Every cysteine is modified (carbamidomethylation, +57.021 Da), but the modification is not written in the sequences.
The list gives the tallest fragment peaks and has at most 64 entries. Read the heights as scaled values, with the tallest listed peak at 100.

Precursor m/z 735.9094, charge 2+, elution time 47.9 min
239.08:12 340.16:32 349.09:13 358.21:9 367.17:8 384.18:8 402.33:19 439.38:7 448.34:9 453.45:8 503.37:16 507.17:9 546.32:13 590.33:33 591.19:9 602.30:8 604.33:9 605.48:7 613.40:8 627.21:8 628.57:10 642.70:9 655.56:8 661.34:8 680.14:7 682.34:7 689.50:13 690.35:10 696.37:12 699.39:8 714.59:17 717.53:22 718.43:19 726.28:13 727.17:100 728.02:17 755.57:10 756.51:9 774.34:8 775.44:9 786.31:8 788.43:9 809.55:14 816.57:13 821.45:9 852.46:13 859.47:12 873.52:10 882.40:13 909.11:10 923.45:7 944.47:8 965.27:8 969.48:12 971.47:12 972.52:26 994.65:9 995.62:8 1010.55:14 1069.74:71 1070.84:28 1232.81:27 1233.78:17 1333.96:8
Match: HTYPGVGISLGLTR
Certainty: 90%
Modified residues: none
Precursor error: +3.5 ppm
Matched intensity: 33%
Backbone bonds with an ion: 4 of 13
Observed mass: 1469.804 Da
Marked peaks:
727.17  precursor-H2O²⁺
1069.74  y11
1070.84  y11 iso1
1232.81  y12
402.33  b3
1233.78  y12 iso1
816.57  y8
239.08  b2
1333.96  y13
384.18  b3-H2O
655.56  b6

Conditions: The sample under study is from Cutibacterium granulosum DSM 20700. For digestion, trypsin was used. MS2 spectra: CID, acquired on Orbitrap Fusion Lumos. Low-resolution MS/MS; allow 0.5 m/z on fragment masses.